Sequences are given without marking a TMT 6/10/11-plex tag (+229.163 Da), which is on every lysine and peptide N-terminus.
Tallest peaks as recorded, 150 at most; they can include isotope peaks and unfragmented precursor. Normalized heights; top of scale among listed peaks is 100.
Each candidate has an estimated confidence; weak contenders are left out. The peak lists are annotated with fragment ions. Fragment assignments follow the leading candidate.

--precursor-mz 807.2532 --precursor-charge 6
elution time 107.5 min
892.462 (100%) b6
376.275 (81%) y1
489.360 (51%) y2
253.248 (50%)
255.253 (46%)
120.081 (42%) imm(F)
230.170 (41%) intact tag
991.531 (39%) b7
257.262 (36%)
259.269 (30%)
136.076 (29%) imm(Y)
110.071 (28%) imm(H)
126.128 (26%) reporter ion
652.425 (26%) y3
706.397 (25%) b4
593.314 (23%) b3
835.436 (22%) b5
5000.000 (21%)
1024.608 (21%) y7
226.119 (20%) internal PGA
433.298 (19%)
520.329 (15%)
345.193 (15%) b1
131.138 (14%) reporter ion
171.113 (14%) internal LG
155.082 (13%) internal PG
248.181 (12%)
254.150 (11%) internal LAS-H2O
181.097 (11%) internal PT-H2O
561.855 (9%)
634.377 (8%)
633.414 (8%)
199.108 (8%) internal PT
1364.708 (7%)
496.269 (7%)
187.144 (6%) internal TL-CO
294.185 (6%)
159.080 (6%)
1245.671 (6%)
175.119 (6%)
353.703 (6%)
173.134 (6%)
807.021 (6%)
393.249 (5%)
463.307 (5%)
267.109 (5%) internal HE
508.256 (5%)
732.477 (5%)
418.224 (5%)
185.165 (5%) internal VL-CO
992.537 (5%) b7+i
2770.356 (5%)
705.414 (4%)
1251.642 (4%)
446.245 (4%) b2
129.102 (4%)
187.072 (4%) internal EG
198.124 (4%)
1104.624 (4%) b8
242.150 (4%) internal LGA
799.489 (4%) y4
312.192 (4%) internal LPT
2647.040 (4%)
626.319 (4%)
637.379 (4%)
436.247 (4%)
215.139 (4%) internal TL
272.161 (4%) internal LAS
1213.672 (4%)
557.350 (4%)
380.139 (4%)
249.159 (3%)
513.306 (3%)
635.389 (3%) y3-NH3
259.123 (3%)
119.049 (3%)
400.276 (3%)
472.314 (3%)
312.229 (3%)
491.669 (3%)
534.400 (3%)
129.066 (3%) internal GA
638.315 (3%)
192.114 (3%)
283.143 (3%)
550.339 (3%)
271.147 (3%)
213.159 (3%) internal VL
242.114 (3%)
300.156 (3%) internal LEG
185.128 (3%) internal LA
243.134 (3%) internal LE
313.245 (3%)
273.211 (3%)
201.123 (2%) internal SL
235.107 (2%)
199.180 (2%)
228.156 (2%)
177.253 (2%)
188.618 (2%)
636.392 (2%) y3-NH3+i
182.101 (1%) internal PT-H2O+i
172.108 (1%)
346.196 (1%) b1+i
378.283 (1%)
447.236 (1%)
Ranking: {"DTFLEGVLASLPTLGAGESAFNIHFEWDHEMGIPGAFYIK": "strong"}
Modifications: only the fixed ones
Monoisotopic mass: 4837.4508 Da
Matched intensity: 62%
Cleavages seen: 13 of 39
Neutral mass: 4837.476 Da
Residues the ladder does not order: A9-I33, P34-A36

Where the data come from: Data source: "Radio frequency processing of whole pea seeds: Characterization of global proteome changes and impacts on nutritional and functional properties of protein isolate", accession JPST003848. Material from Lathyrus oleraceus subsp. oleraceus was analysed. Sample details: material: seed protein isolate. Digestion enzyme: trypsin. The peptides were measured on Q Exactive.